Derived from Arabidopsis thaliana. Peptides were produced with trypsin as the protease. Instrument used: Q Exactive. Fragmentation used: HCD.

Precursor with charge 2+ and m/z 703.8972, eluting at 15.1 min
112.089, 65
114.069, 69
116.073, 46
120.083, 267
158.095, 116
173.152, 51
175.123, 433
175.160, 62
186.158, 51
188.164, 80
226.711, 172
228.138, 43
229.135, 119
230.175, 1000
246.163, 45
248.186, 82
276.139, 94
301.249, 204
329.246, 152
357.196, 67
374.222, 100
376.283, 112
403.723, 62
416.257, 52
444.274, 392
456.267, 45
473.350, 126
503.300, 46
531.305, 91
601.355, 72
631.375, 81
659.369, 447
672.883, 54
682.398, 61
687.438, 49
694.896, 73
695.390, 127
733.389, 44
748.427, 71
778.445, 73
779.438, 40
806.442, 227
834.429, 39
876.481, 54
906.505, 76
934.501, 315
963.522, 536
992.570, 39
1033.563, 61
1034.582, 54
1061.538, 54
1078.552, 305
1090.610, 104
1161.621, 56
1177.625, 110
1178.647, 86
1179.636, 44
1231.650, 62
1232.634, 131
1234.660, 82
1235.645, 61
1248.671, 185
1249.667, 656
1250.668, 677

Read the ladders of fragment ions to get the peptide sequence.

The precursor appears at m/z 703.8972 with charge 2+; its neutral mass is 1405.780 Da.

y series, read from the C-terminus, starting from water plus a proton (19.018):
y1 175.123: +156.105 = R
y2 246.163: +71.040 = A
y ion 374.222: +128.059 = possibly Q, or A + G
y ion 601.355: +227.133 = possibly A + R, or L/I + N, or Q + V
y ion 748.427: +147.072 = F
y ion 876.481: +128.054 = Q
y ion 963.522: +87.041 = S
y ion 1078.552: +115.030 = D
Difference between MH+ and the last y ion: 328.24 = V with the terminal +229.16

b series (read from the N-terminus; start 1.007, a proton):
b1 329.246: +328.239 = V with the terminal +229.16
b2 444.274: +115.028 = D
b3 531.305: +87.031 = S
b4 659.369: +128.064 = Q
b5 806.442: +147.073 = F
b6 934.501: +128.059 = Q
b7 1033.563: +99.062 = V
b ion 1161.621: +128.058 = possibly Q, or A + G
From the final b ion to the whole peptide (MH+ minus water): 227.16 = possibly A + R

Combined: [TMT6plex]-VDSQFQV[128.058]AR. These steps give only the mass of each gap.

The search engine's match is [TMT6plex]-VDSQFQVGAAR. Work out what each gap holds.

128.058: GA, 128.059 by calculation
Total: 1405.752 Da calculated, 1405.780 Da from the precursor.

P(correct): 0.99
Marked peaks:
230.175 intact tag
963.522 y9
659.369 b4
175.123 y1
444.274 b2
934.501 b6
1078.552 y10
120.083 F immonium
806.442 b5
301.249 a1
329.246 b1
695.390 precursor-NH3²⁺
229.135 y2-NH3
158.095 y1-NH3
1090.610 b8
374.222 y4
276.139 internal QF
531.305 b3
631.375 a4
906.505 a6
778.445 a5
694.896 precursor-H2O²⁺
601.355 y6
748.427 y7
357.196 y4-NH3
112.089 R-NH3 immonium
1033.563 b7
1161.621 b9
876.481 y8
1061.538 y10-NH3
1034.582 b7 M+1
246.163 y2
456.267 y5-NH3
228.138 internal QV
779.438 a5 M+1